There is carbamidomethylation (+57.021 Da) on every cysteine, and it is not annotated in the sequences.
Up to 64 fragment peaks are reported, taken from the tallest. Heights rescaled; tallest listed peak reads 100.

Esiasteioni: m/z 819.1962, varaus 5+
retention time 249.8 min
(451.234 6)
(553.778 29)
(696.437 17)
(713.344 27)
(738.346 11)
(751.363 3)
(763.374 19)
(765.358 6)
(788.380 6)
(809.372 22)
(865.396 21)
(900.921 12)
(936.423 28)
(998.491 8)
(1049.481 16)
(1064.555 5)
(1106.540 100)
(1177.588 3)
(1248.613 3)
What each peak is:
738.346: y6
809.372: y7 +A
1106.540: y10 +PSI
553.778: y10++
1177.588: y11 +A
1248.613: y12 +A
865.396: b17++
900.921: b18++ +A
936.423: b19++ +A
1049.481: b21++ +PE
Best candidate: CAGFIHKGNEGVMVGGDAAPELTEAFLAAAPSIAEAYEAR at M+1
Certainty: toss-up, 55%

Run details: Origin (species): Pseudomonas putida KT2440. The sample: strain: PaW85 (KT2440 isogenic); material: whole cells; genotype: rluA deletion; medium: M9 glucose + casamino acids; time: mid-log phase. The peptides result from digestion with trypsin. Instrument: LTQ Orbitrap XL.